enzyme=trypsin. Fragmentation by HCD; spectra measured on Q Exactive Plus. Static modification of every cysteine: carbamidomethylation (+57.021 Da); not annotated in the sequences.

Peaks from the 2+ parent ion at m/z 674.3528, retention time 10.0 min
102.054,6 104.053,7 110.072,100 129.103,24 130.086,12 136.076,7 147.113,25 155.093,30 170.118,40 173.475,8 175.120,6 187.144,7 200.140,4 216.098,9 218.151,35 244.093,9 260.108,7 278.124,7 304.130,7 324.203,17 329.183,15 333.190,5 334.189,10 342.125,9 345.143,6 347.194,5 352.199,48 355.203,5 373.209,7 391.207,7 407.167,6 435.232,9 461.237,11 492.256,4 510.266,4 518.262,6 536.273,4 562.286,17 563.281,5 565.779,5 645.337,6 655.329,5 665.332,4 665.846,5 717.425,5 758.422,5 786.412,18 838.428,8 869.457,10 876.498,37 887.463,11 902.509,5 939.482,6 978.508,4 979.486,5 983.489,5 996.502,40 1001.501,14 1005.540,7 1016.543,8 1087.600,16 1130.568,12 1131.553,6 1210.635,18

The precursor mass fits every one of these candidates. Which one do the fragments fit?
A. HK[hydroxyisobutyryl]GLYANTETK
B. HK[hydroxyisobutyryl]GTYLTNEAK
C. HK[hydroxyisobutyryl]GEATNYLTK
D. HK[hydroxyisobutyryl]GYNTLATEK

Candidate B: HK[hydroxyisobutyryl]GTYLTNEAK. A count of matched b and y ions gives 5 for A, 15 for B, 5 for C and 5 for D.

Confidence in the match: 90%
Explained peaks: 102.054 is imm. E, 110.072 is imm. H, 129.103 is y1-H2O, 130.086 is y1-NH3, 136.076 is imm. Y, 147.113 is y1, 200.140 is y2-H2O, 216.098 is internal TN, 218.151 is y2, 244.093 is internal NE, 324.203 is a2, 329.183 is y3-H2O, 334.189 is b2-H2O, 345.143 is internal TNE, 347.194 is y3, 352.199 is b2, 373.209 is internal K[hydroxyisobutyryl]GT, 391.207 is b3-H2O, 435.232 is b7-H2O^2+, 461.237 is y4, 492.256 is b4-H2O, 510.266 is b4, 536.273 is internal K[hydroxyisobutyryl]GTY, 562.286 is y5, 565.779 is b9^2+, 655.329 is b5-H2O, 665.846 is precursor-NH3^2+, 758.422 is a6, 786.412 is b6, 838.428 is y7, 869.457 is b7-H2O, 887.463 is b7, 939.482 is y8, 979.486 is y9-NH3, 983.489 is b8-H2O, 996.502 is y9, 1001.501 is b8, 1210.635 is y10